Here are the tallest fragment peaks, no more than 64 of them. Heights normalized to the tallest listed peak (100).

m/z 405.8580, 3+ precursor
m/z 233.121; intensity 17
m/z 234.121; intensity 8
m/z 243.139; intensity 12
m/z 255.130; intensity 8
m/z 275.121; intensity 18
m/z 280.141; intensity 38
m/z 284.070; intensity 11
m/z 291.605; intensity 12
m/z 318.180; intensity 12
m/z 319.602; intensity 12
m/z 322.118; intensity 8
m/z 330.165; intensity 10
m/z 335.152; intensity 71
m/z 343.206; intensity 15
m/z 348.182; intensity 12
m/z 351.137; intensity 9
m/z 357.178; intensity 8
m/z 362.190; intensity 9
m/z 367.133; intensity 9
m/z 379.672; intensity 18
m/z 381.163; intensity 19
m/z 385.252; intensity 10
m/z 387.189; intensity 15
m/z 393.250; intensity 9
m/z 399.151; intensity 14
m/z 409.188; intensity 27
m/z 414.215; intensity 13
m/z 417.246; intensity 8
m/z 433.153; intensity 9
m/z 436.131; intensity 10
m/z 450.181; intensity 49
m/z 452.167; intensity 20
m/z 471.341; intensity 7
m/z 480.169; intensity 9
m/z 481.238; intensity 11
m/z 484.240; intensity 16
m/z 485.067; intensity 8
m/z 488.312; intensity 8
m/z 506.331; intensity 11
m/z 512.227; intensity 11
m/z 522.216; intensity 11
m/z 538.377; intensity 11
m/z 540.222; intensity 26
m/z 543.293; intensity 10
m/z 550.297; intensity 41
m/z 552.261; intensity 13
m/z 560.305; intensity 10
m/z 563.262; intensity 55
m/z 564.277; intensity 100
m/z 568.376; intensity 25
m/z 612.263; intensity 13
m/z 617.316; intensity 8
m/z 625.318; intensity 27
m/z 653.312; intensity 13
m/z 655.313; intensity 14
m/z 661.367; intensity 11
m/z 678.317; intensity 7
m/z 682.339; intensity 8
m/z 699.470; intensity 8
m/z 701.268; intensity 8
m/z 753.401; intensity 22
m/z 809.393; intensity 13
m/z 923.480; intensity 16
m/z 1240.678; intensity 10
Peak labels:
- 335.152: y2
- 450.181: y3
- 563.262: y4
- 280.141: b3
- 409.188: b4
- 540.222: b5
- 653.312: b6
- 433.153: y3-17
- 330.165: y5-17^2+
- 522.216: b5-18
- 512.227: b9-18^2+
- 625.318: a6
Peptide call: AAHEMILDC[Carbamidomethyl]R
Certainty: almost certain, 99%
PTMs: carbamidomethylation on C9
Molecular formula: C49H82N16O16S2
Monoisotopic mass: 1214.5536 Da
Explained intensity: 32%
Bonds covered: 6 of 9
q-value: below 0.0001
Measured neutral mass: 1214.552 Da

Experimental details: The sample analysed here came from Flavobacterium johnsoniae. The protein sample was treated with trypsin for digestion. Measured on timsTOF Pro.